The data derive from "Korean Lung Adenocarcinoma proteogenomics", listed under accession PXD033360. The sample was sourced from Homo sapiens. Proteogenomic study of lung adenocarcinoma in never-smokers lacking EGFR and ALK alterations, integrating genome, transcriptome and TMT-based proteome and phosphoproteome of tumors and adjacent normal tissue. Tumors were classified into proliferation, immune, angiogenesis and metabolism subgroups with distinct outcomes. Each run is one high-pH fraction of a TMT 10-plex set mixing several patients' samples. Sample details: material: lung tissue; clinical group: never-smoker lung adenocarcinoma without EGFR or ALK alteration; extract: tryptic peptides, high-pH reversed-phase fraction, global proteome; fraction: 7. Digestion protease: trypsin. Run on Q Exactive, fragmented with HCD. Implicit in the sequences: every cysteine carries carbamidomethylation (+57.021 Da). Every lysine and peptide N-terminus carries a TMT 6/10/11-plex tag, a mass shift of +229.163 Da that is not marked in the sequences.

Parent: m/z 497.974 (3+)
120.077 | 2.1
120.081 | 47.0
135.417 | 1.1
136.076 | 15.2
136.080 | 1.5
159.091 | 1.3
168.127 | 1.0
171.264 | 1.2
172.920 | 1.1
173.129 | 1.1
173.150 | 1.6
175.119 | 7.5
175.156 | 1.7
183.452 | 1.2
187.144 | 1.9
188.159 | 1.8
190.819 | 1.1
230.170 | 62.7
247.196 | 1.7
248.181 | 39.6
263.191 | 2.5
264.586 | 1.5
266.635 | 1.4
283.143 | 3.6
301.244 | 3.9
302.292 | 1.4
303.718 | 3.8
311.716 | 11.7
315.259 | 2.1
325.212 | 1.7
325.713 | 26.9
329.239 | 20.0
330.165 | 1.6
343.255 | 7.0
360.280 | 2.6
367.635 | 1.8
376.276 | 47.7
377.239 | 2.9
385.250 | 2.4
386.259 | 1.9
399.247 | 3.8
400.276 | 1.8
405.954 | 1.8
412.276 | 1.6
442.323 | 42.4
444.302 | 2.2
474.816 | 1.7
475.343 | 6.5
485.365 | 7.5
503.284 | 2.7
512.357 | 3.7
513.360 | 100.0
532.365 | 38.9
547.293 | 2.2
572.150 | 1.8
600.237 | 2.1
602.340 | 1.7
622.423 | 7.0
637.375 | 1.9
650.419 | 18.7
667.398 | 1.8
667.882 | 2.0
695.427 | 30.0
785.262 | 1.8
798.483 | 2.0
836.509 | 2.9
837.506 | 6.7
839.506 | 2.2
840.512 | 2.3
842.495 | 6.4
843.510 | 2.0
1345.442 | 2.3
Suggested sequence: VLAHFYGVK 99%
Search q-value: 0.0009
From protein: Steroid hormone receptor ERR1 (ESRRA, P11474)
Location: 395-403
Measured neutral mass: 1490.900 Da
Peaks accounted for:
| m/z | ion |
|---|---|
| 120.081 | imm. F |
| 136.076 | imm. Y |
| 230.170 | tag ion |
| 301.244 | a1 |
| 325.713 | b4^2 |
| 329.239 | b1 |
| 376.276 | y1 |
| 399.247 | b5^2 |
| 442.323 | b2 |
| 475.343 | y2 |
| 485.365 | a3 |
| 513.360 | b3 |
| 532.365 | y3 |
| 622.423 | a4 |
| 650.419 | b4 |
| 695.427 | y4 |
| 842.495 | y5 |